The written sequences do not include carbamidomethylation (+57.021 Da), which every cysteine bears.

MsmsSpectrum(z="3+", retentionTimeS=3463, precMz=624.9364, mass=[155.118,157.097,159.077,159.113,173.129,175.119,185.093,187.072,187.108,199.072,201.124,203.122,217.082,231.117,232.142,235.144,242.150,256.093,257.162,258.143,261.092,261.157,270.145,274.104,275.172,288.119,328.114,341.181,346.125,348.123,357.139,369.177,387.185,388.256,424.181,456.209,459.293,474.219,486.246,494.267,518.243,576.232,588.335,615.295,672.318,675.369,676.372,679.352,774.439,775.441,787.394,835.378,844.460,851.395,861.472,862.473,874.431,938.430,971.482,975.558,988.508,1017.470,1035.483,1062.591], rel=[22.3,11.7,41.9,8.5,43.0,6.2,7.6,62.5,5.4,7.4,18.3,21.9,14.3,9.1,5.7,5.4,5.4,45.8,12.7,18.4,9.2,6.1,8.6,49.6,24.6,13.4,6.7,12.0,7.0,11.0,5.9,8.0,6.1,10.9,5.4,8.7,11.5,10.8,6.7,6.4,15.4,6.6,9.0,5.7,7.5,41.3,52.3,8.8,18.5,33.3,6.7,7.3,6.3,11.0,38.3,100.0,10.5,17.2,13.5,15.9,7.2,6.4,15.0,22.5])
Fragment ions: a2 = 203.122 | b2 = 231.117 | y10-CH4SO²⁺ = 486.246 | y4 = 494.267 | y10²⁺ = 518.243 | b5 = 576.232 | y6 = 679.352 | y8-CH4SO = 787.394 | y8 = 851.395 | y9-CH4SO = 874.431 | y9 = 938.430 | y10-CH4SO = 971.482 | y10-H2O = 1017.470 | y10 = 1035.483
What it could be:
1. VMESEMMPSGDGQTM[+15.9949]VK (fairly confident)
Mods: oxidation on M15
Monoisotopic mass: 1871.7773 Da
Precursor error: +5.3 ppm

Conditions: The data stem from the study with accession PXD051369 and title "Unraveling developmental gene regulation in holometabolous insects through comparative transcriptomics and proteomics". Derived from Bombyx mori. The digesting enzyme was trypsin. Setup: Orbitrap Exploris 480, HCD.